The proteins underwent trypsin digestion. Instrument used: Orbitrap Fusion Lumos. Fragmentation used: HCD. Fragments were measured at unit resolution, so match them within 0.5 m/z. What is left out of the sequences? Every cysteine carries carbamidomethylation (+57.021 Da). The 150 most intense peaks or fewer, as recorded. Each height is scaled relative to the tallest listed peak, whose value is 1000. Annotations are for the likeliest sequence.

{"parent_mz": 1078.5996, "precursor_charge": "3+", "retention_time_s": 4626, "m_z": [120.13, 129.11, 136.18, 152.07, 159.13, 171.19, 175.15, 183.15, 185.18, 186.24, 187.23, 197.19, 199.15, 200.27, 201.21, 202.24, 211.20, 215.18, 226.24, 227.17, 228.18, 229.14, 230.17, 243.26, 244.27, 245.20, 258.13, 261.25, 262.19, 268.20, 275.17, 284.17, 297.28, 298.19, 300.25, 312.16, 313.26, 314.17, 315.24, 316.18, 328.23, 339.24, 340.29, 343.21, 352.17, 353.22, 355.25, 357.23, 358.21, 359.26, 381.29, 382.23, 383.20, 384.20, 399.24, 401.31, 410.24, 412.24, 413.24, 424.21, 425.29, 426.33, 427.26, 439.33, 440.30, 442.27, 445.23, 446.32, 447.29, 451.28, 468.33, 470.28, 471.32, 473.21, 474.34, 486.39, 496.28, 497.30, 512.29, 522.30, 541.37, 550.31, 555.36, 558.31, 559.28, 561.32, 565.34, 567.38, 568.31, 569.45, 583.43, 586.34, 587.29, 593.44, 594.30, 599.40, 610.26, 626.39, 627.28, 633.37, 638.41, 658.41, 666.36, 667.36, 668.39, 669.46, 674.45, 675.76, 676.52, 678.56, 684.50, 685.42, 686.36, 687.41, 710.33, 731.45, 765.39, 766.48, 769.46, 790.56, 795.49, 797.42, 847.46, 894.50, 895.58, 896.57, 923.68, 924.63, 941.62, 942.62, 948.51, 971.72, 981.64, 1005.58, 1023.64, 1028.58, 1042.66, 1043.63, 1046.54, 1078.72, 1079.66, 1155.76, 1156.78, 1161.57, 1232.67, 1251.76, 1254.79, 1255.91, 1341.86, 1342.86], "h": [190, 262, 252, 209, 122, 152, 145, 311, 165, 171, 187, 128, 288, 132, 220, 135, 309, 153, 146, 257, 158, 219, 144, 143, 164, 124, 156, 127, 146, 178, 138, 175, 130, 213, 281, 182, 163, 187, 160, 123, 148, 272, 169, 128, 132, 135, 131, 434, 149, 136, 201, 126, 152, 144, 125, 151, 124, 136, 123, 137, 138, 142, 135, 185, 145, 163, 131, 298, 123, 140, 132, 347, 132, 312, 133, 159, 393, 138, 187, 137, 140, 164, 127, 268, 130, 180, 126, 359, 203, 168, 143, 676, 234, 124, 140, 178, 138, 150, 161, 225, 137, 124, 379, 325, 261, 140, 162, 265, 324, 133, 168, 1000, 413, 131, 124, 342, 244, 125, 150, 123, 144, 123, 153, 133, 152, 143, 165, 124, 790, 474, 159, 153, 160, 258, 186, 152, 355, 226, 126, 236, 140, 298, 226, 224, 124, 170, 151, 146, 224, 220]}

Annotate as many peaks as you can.
359.26 [y3], 446.32 [y4], 561.32 [y5], 674.45 [y6], 731.45 [y7], 941.62 [y9], 1042.66 [y10], 1155.76 [y11], 1254.79 [y12], 1341.86 [y13], 473.21 [b4], 586.34 [b5], 685.42 [b6], 895.58 [b8], 1023.64 [b9], 1251.76 [b12], 626.39 [b12++], 129.11 [y1-H2O], 1005.58 [b9-H2O], 120.13 [imm F], 447.29 [y4 isotope], 474.34 [b4 isotope], 587.29 [b5 isotope], 686.36 [b6 isotope], 1043.63 [y10 isotope], 1156.78 [y11 isotope], 1255.91 [y12 isotope], 1342.86 [y13 isotope]

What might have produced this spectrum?
SFTHLVPLQGGNVVESNLSVLTPLGLDSLVK, secure

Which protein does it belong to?
Lipopolysaccharide heptosyltransferase 3 (waaQ, A0A9Q6Z629), residues 128 to 158 (not unique: other genes encoding it, 1).

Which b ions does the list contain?
b4, b5, b6, b8, b9 and b12.

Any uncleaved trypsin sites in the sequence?
None were missed.